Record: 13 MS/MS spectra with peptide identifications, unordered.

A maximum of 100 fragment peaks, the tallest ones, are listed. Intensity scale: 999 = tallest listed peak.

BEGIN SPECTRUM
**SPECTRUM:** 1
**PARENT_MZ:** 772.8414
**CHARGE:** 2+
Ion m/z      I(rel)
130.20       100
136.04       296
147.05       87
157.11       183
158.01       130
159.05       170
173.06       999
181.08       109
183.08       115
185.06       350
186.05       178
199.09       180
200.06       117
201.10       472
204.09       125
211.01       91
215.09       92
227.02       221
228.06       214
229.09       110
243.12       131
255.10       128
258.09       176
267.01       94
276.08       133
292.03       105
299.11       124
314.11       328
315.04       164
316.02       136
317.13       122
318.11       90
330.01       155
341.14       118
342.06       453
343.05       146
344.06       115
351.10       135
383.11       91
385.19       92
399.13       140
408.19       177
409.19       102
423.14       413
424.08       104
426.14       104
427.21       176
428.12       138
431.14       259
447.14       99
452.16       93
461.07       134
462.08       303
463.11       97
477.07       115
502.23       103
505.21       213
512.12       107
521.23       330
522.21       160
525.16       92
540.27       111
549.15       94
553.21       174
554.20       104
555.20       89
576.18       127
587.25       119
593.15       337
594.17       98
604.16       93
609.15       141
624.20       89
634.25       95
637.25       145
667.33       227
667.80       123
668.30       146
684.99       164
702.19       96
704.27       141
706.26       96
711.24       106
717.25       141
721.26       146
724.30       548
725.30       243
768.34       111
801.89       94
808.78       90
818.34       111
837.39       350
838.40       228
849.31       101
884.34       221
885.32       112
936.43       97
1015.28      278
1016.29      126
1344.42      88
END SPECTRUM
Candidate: SLDDVMYQMWEK (almost certain, 99%)
Elemental formula: C68H101N15O22S2; Theoretical neutral mass: 1543.6687 Da; Stretches of unproven order: S1-L2
Interpreted peaks: y1 (147.05), y2 (276.08), y3 (462.08), y4 (593.15), y5 (721.26), y6 (884.34), y7 (1015.28), y10 (1344.42), b2 (201.10), b4 (431.14), y2-H2O (258.09), y4-NH3 (576.18), y5-NH3 (704.27), b2-H2O (183.08), b5-H2O (512.12), a2 (173.06), a5 (502.23), immonium Y (136.04), immonium W (159.05), y3 M+1 (463.11), y4 M+1 (594.17), y6 M+1 (885.32), y7 M+1 (1016.29)

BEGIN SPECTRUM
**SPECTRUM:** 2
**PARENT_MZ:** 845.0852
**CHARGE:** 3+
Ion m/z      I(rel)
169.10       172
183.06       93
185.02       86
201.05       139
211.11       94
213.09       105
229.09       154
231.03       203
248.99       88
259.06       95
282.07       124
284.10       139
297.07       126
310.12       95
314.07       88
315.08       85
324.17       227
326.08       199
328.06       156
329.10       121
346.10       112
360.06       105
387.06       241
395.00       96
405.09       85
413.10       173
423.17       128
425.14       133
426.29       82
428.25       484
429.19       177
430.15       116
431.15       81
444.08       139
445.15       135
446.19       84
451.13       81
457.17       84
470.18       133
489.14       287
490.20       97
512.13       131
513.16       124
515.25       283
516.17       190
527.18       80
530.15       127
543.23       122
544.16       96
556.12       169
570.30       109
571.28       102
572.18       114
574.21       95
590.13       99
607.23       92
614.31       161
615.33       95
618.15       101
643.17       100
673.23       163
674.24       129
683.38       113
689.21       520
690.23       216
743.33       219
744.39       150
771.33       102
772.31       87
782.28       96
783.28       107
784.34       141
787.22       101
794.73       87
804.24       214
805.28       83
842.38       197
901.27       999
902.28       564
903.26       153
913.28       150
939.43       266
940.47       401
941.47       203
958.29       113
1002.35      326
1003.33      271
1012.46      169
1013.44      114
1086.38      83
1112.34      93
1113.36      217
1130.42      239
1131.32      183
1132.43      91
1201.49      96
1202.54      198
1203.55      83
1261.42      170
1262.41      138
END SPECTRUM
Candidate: EFQGQPLLVFLMQTPDAEGQER (almost certain, 99%)
Elemental formula: C112H173N29O36S; Theoretical neutral mass: 2532.2319 Da; Stretches of unproven order: F2-Q3, G4-Q5, P6-V9, F10-L11, G19-R22
Interpreted peaks: y4 (489.14), y5 (618.15), y6 (689.21), y7 (804.24), y8 (901.27), y9 (1002.35), y10 (1130.42), y11 (1261.42), y21 2+ (1202.54), b3 (405.09), b5 (590.13), b9 (1012.46), y7-NH3 (787.22), y10-NH3 (1113.36), b2-H2O (259.06), b3-H2O (387.06), b4-H2O (444.08), b5-H2O (572.18), b7-H2O (782.28), b7-NH3 (783.28), a2 (248.99), y4 M+1 (490.20), y6 M+1 (690.23), y7 M+1 (805.28), y8 M+1 (902.28), b9 M+1 (1013.44), y10 M+1 (1131.32), y11 M+1 (1262.41)

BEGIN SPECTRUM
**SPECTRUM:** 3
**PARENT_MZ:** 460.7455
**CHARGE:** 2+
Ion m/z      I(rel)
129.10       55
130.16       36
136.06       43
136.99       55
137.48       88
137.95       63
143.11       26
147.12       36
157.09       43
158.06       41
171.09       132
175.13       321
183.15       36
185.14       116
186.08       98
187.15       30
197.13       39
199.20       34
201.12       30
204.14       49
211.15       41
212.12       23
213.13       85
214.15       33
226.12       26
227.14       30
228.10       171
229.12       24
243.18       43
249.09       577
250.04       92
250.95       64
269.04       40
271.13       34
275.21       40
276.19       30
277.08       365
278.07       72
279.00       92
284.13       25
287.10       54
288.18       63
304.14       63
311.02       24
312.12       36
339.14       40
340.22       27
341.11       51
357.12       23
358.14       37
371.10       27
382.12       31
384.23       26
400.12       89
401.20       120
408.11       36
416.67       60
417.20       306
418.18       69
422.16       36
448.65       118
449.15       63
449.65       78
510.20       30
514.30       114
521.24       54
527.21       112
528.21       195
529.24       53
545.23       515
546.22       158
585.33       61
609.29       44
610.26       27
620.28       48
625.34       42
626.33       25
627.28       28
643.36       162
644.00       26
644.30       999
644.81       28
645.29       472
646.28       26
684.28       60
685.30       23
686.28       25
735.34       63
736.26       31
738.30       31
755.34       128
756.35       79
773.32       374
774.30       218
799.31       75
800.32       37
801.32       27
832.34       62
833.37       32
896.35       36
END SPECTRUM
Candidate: FEVQLER (almost certain, 99%)
Elemental formula: C41H65N11O13; Theoretical neutral mass: 919.4763 Da; Stretches of unproven order: none
Interpreted peaks: y1 (175.13), y2 (304.14), y3 (417.20), y4 (545.23), y5 (644.30), y6 (773.32), b2 (277.08), y1-H2O (157.09), y2-NH3 (287.10), y3-NH3 (400.12), y4-H2O (527.21), y4-NH3 (528.21), y5-NH3 (627.28), y6-H2O (755.34), b3-H2O (358.14), a2 (249.09), y3 M+1 (418.18), y4-NH3 M+1 (529.24), y4 M+1 (546.22), y6 M+1 (774.30)

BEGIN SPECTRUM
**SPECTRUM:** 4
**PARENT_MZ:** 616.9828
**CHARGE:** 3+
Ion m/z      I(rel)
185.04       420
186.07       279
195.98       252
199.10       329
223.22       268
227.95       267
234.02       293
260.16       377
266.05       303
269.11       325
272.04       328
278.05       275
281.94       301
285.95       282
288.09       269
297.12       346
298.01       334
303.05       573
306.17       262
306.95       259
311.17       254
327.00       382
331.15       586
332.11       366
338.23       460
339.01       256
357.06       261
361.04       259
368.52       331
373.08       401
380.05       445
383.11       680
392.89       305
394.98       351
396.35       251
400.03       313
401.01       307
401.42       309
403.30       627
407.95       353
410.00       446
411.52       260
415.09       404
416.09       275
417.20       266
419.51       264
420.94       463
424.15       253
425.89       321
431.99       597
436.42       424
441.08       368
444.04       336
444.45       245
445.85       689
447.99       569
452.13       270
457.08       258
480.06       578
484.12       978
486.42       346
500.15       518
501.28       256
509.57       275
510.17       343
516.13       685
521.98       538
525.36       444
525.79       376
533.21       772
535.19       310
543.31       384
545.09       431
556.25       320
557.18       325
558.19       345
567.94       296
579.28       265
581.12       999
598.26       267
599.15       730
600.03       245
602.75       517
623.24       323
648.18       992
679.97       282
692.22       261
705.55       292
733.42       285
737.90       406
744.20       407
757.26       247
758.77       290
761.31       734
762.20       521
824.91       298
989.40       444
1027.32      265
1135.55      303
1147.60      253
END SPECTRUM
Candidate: GDLETVVFNLIDSAEAR (highly likely, 90%)
Elemental formula: C80H129N21O29; Theoretical neutral mass: 1847.9265 Da; Stretches of unproven order: G1-L3, F8-L10, S13-A14, E15-R17
Interpreted peaks: y5 (533.21), y6 (648.18), y7 (761.31), y10 (1135.55), b3 (285.95), b4 (415.09), b5 (516.13), b14 2+ (737.90), y3-H2O (357.06)

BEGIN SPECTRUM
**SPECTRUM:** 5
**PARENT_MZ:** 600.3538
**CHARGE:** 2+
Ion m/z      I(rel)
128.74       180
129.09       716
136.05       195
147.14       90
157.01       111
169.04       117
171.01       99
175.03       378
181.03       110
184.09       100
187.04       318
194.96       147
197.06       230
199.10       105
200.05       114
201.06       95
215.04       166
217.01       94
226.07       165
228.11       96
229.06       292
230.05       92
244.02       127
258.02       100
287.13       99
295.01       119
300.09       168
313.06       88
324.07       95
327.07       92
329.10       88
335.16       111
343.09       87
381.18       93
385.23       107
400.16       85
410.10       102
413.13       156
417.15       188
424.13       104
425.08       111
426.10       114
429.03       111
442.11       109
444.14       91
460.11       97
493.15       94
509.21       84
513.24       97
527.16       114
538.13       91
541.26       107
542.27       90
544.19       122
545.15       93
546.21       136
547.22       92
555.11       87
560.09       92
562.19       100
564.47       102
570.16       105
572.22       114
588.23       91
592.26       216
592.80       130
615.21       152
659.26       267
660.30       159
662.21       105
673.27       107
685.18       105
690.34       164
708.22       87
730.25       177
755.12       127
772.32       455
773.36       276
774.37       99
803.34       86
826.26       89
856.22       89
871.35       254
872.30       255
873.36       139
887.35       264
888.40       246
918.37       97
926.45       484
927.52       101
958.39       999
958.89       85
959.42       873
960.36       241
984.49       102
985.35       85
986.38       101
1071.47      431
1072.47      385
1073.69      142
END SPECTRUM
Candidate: KIADLLELER (almost certain, 99%)
Elemental formula: C53H94N14O17; Theoretical neutral mass: 1198.6921 Da; Stretches of unproven order: L8-E9
Interpreted peaks: y1 (175.03), y3 (417.15), y4 (546.21), y5 (659.26), y6 (772.32), y7 (887.35), y8 (958.39), y9 (1071.47), b3 (313.06), b5 (541.26), y1-H2O (157.01), b3-H2O (295.01), b4-H2O (410.10), a4 (400.16), y6 M+1 (773.36)

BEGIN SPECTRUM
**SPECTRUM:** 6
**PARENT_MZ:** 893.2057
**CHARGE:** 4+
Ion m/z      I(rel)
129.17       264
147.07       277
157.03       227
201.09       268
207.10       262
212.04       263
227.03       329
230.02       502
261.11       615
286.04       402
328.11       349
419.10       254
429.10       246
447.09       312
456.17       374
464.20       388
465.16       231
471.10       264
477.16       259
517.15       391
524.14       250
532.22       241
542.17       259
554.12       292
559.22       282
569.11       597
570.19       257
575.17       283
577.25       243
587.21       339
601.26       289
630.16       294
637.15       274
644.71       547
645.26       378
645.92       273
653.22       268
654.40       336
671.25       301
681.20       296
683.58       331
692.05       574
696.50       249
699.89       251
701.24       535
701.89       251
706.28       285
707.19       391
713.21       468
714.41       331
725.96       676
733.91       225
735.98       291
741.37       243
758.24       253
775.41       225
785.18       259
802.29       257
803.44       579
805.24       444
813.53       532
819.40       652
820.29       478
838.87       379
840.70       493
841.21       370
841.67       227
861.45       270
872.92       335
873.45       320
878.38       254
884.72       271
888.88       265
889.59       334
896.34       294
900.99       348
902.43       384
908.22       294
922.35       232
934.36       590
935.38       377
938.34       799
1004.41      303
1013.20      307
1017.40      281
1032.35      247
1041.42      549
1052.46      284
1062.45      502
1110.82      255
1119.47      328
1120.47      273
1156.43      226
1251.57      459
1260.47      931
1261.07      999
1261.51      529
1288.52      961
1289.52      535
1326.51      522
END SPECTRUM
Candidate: QTSFAGVEVMPILDHSVELDIPEKDLEITTSR (almost certain, 99%)
Elemental formula: C156H253N39O54S; Theoretical neutral mass: 3568.7971 Da; Stretches of unproven order: Q1-T2, S3-V9, P11-D14, S16-I21, P22-E23, I28-R32
Interpreted peaks: y5 (577.25), y6 (706.28), y7 (819.40), y8 (934.36), y9 (1062.45), y11 (1288.52), y18 2+ (1041.42), y22 2+ (1261.07), y22 3+ (840.70), y23 2+ (1326.51), b2 (230.02), b15 2+ (813.53), y1-H2O (157.03), y5-H2O (559.22), b2-H2O (212.04), b5-H2O (517.15), b6-NH3 (575.17), b10-H2O (1032.35), y4 or b4 (464.20), b8-H2O or y7-NH3 (802.29), precursor-H2O 4+ (888.88), y8 M+1 (935.38), y11 M+1 (1289.52)

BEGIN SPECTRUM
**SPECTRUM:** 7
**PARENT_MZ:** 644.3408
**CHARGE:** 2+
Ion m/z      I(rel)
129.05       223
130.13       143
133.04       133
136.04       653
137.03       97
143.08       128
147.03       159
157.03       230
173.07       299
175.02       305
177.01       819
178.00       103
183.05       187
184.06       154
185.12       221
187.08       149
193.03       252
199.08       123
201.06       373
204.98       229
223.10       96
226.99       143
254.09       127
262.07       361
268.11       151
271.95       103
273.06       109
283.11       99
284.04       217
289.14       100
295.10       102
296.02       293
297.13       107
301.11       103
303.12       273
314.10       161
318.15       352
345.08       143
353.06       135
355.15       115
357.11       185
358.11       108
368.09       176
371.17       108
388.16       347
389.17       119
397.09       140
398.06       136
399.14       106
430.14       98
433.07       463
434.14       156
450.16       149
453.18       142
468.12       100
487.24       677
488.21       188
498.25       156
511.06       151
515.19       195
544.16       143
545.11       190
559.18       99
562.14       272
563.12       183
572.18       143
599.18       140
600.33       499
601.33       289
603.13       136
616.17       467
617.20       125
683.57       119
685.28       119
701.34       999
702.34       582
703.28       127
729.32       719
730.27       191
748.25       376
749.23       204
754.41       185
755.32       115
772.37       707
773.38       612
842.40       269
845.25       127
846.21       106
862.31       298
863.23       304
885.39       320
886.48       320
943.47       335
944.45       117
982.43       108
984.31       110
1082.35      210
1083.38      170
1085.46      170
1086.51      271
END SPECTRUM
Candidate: ALC(+57.02)TLITPDAGR (almost certain, 99%)
Elemental formula: C54H94N16O18S; Theoretical neutral mass: 1286.6653 Da; Stretches of unproven order: A1-L2, P8-D9, A10-G11
Interpreted peaks: y1 (175.02), y3 (303.12), y5 (515.19), y6 (616.17), y7 (729.32), y8 (842.40), y9 (943.47), b2 (185.12), b3 (345.08), b5 (559.18), y6-NH3 (599.18), a2 or y1-H2O (157.03), y10-H2O or a11 (1085.46), y6 M+1 (617.20), y7 M+1 (730.27), y9 M+1 (944.45)

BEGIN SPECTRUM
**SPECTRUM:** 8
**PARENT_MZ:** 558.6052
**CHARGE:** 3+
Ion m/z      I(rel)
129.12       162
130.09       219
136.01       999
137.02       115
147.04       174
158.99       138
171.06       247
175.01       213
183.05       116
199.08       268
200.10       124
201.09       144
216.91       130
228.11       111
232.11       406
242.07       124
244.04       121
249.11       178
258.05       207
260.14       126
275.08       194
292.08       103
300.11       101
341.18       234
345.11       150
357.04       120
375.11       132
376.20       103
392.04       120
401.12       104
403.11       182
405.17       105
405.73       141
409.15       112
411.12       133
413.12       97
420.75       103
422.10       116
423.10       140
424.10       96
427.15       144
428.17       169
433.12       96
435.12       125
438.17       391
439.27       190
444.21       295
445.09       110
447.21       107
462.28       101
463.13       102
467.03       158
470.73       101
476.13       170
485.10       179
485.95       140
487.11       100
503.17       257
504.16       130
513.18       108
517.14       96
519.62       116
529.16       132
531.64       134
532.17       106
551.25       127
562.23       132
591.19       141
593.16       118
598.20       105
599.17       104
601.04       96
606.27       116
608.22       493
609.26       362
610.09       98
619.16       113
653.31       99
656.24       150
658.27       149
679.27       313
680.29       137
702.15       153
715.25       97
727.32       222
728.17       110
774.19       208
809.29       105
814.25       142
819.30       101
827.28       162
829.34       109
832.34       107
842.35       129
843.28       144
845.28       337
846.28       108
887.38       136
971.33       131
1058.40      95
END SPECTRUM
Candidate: TGTDQISEYAGLYQK (almost certain, 99%)
Elemental formula: C73H112N18O27; Theoretical neutral mass: 1672.7944 Da; Stretches of unproven order: T1-G2
Interpreted peaks: y1 (147.04), y2 (275.08), y3 (438.17), y4 (551.25), y5 (608.22), y6 (679.27), y7 (842.35), y8 (971.33), y9 (1058.40), b2 (158.99), b3 (260.14), b4 (375.11), b5 (503.17), b8 (832.34), b11 2+ (562.23), y2-NH3 (258.05), y5-NH3 (591.19), b3-H2O (242.07), b4-H2O (357.04), b5-H2O (485.10), b6-H2O (598.20), a3 (232.11), immonium Y (136.01), y6 M+1 (680.29)

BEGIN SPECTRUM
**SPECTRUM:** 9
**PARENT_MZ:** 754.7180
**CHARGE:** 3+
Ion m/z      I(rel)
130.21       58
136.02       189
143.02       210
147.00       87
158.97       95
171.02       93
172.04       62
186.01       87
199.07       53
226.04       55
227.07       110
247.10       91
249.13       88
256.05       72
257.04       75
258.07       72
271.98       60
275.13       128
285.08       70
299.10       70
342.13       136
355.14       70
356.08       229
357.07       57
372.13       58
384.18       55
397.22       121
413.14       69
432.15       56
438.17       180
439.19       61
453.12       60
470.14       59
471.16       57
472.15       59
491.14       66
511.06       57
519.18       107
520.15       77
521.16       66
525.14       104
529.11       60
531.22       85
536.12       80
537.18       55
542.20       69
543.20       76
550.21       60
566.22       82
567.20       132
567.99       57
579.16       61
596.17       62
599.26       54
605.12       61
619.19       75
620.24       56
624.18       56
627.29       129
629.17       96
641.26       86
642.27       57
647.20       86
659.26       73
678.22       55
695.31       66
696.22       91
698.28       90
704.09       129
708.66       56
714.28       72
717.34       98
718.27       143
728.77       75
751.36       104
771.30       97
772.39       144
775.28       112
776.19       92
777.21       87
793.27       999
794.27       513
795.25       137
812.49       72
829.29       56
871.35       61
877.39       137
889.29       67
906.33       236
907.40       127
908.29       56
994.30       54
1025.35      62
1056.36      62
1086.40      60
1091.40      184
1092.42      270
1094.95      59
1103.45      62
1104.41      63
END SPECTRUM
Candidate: GIENQVFVGNLGQLPEEYQK (almost certain, 99%)
Elemental formula: C101H156N26O33; Theoretical neutral mass: 2261.1328 Da; Stretches of unproven order: G1-I2, E3-Q5, F7-L11, G12-Q13
Interpreted peaks: y1 (147.00), y2 (275.13), y3 (438.17), y4 (567.20), y5 (696.22), y6 (793.27), y7 (906.33), y9 (1091.40), b2 (171.02), b5 (542.20), b6 (641.26), y2-H2O (257.04), y4-NH3 (550.21), y5-H2O (678.22), b5-NH3 (525.14), b6-NH3 (624.18), b7-NH3 (771.30), a2 (143.02), immonium Y (136.02), y3 M+1 (439.19), y6 M+1 (794.27), y7 M+1 (907.40)

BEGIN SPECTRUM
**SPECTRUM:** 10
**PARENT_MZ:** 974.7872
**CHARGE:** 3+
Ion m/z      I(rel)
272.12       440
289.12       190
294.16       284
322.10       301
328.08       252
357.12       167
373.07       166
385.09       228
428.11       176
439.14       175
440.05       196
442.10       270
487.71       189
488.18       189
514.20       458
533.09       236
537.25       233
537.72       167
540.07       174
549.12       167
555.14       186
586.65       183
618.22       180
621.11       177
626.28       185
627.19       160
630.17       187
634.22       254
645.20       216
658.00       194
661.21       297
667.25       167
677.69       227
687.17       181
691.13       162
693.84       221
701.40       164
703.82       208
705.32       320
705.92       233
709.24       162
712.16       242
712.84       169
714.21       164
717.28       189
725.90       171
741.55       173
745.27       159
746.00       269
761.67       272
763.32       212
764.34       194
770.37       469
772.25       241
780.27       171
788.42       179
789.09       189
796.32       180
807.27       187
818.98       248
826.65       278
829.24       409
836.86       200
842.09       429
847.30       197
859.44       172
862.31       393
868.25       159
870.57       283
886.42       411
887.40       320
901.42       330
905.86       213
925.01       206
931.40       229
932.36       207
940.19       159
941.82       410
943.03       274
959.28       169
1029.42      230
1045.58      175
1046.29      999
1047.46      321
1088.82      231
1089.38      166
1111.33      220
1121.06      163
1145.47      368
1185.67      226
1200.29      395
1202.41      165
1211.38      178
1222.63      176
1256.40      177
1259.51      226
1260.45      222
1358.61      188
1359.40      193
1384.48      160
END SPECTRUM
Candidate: ISTHTFTLGDETSMAANVC(+57.02)GPAFGYFK (almost certain, 99%)
Elemental formula: C130H192N32O41S2; Theoretical neutral mass: 2921.3364 Da; Stretches of unproven order: I1-H4, T5-T7, G9-D10, T12-M14, P21-A22, G24-Y25, F26-K27
Interpreted peaks: y2 (294.16), y4 (514.20), y5 (661.21), y7 (829.24), y8 (886.42), y9 (1046.29), y10 (1145.47), y11 (1259.51), y13 2+ (701.40), b4 (439.14), b7 (788.42), b8 (901.42), b10 2+ (537.25), b11 (1202.41), y9-NH3 (1029.42), b7-H2O (770.37), y11 M+1 (1260.45)

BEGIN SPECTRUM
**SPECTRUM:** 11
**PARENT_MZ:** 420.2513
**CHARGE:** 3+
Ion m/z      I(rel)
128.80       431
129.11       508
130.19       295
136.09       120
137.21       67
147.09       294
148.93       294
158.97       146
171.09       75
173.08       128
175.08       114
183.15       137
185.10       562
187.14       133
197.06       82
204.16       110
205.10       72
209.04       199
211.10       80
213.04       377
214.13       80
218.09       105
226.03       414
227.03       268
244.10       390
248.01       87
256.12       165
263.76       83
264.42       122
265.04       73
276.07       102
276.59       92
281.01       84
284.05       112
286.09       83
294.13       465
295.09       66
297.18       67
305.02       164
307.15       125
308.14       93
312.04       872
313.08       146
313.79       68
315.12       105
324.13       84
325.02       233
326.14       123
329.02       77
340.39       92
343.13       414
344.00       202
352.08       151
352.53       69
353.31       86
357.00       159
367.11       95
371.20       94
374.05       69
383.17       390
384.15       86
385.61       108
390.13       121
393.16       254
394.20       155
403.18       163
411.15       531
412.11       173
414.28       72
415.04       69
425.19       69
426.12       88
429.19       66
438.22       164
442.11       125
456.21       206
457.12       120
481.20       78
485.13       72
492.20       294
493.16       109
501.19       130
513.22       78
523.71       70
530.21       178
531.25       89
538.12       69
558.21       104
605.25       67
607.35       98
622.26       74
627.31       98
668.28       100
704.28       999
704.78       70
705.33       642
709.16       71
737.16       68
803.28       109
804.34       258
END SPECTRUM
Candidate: VIDKVPDVVFK (almost certain, 99%)
Elemental formula: C60H99N13O16; Theoretical neutral mass: 1257.7333 Da; Stretches of unproven order: V1-I2, D3-K4
Interpreted peaks: y1 (147.09), y2 (294.13), y3 (393.16), y4 (492.20), y5 (607.35), y6 (704.28), y6 2+ (352.53), y9 2+ (523.71), b2 (213.04), b4 (456.21), y1-H2O (129.11), y2-H2O (276.07), b4-H2O (438.22), a2 (185.10), y4 M+1 (493.16)

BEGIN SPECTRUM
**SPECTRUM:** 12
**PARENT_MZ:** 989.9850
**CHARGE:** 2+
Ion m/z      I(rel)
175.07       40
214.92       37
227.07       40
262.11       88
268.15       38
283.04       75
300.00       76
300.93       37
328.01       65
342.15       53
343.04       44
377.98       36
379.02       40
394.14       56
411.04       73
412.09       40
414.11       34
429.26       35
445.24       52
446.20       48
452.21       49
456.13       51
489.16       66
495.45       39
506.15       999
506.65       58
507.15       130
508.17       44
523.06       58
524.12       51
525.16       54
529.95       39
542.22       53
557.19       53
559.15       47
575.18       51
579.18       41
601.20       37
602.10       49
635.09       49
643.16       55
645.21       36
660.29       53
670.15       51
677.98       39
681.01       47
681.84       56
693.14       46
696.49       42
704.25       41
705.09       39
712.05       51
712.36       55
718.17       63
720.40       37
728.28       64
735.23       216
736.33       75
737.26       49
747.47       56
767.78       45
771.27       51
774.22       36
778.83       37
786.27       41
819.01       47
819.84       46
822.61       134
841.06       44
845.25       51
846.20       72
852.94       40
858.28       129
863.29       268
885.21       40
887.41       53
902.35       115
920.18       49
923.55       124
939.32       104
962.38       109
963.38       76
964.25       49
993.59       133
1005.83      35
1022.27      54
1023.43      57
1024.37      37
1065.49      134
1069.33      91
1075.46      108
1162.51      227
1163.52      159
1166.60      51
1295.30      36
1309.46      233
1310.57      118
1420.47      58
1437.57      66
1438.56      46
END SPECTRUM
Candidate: IENGQQFSLVQGGDPFSR (almost certain, 99%)
Elemental formula: C86H131N25O29; Theoretical neutral mass: 1977.9545 Da; Stretches of unproven order: I1-G4, G12-D14, P15-F16
Interpreted peaks: y1 (175.07), y2 (262.11), y4 (506.15), y7 (735.23), y8 (863.29), y9 (962.38), y10 (1075.46), y11 (1162.51), y12 (1309.46), y13 (1437.57), b4 (414.11), b5 (542.22), b6 (670.15), y4-NH3 (489.16), y6-H2O (660.29), y8-H2O (845.25), b5-NH3 (525.16), y7 M+1 (736.33), y9 M+1 (963.38), y11 M+1 (1163.52), y12 M+1 (1310.57), y13 M+1 (1438.56)

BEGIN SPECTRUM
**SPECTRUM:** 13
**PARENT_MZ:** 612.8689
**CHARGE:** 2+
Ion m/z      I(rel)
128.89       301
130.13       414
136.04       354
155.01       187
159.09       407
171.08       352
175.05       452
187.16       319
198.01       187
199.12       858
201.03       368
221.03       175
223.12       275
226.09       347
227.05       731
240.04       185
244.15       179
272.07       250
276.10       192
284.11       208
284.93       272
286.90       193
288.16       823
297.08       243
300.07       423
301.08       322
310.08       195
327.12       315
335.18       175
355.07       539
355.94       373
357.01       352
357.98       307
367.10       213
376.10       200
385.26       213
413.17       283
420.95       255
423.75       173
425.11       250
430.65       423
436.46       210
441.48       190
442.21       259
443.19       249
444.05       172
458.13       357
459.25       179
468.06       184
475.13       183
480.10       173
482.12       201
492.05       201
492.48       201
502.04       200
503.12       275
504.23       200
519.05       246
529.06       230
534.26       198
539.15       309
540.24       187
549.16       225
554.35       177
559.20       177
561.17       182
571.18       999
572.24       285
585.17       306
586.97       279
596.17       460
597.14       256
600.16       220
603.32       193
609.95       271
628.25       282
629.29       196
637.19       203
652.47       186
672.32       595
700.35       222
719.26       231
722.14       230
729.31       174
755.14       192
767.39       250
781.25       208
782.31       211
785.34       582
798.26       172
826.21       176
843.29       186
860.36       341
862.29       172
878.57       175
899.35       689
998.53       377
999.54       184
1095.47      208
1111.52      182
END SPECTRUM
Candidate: ILVNLTPADLR (almost certain, 99%)
Elemental formula: C55H97N15O16; Theoretical neutral mass: 1223.7238 Da; Stretches of unproven order: P7-D9
Interpreted peaks: y1 (175.05), y2 (288.16), y5 (571.18), y6 (672.32), y7 (785.34), y8 (899.35), y9 (998.53), y10 (1111.52), b2 (227.05), y7-H2O (767.39), a2 (199.12), y5 M+1 (572.24), y9 M+1 (999.54)

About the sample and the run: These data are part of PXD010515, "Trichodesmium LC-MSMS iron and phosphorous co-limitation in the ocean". The sample material stems from Trichodesmium erythraeum IMS101. Sample details: strain: IMS101. Digested with trypsin. MS/MS acquired on Orbitrap Fusion. The fragment scans are low resolution (about ±0.5 m/z).